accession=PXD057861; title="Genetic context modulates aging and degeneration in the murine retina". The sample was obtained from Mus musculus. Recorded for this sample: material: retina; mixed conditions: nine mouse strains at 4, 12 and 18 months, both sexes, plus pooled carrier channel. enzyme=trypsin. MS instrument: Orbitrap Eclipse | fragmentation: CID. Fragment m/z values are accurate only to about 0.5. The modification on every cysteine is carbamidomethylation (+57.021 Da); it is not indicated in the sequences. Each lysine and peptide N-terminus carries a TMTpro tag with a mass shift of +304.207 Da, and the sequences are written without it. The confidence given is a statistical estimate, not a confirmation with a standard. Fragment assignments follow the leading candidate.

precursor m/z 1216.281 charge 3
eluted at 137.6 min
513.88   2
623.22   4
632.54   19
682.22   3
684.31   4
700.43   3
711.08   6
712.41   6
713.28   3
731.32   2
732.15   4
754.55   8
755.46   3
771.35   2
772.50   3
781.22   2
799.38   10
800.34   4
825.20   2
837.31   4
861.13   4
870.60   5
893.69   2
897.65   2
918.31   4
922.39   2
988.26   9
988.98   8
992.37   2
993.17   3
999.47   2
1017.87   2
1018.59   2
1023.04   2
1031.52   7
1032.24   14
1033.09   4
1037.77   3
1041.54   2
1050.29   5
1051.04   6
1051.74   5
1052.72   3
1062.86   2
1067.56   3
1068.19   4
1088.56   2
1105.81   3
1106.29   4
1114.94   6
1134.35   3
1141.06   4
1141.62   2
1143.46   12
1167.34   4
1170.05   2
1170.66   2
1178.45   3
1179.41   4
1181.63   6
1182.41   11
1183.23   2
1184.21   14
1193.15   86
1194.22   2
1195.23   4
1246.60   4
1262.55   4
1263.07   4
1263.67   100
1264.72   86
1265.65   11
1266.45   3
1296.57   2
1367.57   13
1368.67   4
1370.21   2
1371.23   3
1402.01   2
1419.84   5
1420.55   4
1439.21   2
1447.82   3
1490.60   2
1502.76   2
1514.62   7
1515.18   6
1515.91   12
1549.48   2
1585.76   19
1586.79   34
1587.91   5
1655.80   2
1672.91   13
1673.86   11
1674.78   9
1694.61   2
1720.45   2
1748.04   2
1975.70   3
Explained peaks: 754.55 = y4+ | 1051.74 = y7+ | 1263.67 = y9+ | 632.54 = y9++ | 1419.84 = y11+ | 988.26 = y16++ | 1031.52 = y17++ | 1181.63 = b7+ | 1296.57 = b8+ | 1367.57 = b9+ | 1514.62 = b10+ | 1585.76 = b11+ | 1672.91 = b12+ | 1143.46 = b18++ | 1655.80 = b12-NH3+ | 755.46 = y4+ 13C | 1052.72 = y7+ 13C | 1264.72 = y9+ 13C | 1368.67 = b9+ 13C | 1673.86 = b12+ 13C
First choice: WNSNDFIDAFASPTEVEGVPDPTVMATK [good]
Monoisotopic mass: 3645.8158 Da; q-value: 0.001; From protein: Membrane-associated phosphatidylinositol transfer protein 1 (Pitpnm1, O35954); Organism: Mus musculus; Order not fixed by the main ion series: W1-I7, P13-E17, P20-D21, P22-V24, M25-K28